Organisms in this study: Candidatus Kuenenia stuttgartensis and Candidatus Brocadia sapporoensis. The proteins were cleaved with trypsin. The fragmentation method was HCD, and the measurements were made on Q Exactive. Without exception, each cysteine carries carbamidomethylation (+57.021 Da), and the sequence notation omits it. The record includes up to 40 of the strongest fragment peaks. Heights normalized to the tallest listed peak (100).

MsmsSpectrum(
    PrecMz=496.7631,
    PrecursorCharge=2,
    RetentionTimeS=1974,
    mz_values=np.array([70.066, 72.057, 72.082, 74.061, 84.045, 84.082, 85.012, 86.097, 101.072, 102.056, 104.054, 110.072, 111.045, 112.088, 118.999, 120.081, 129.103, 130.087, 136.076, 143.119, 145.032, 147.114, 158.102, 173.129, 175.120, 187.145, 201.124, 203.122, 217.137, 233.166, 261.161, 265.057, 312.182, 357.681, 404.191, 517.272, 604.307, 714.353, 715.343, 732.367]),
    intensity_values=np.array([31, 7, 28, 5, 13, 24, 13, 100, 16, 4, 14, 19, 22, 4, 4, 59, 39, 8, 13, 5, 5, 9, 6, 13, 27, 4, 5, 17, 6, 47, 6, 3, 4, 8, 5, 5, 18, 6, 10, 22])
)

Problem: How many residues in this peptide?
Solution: Its length is 8 residues.

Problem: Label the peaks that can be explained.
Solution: 84.045 Imm-Q-NH3, 86.097 Imm-L/I, 101.072 Imm-Q, 112.088 Imm-R-NH3, 120.081 Imm-F, 173.129 internal SL-CO, 175.120 y1, 201.124 internal SL, 233.166 a2, 261.161 b2, 357.681 y6-H2O++, 404.191 y3, 517.272 y4, 604.307 y5, 714.353 y6-H2O, 715.343 y6-NH3, 732.367 y6

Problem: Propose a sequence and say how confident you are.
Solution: FIQSLNDR (99%)

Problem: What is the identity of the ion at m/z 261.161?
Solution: The peak at m/z 261.161 is assigned to b2, which represents the first 2 residues (FI), charge 1+.

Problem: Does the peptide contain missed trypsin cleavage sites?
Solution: It has none.

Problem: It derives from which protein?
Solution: Putative membrane protein (KsCSTR_41540, Q1PXM7, Kuenenia stuttgartiensis), residues 568 to 575.

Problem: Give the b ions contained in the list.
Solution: b2.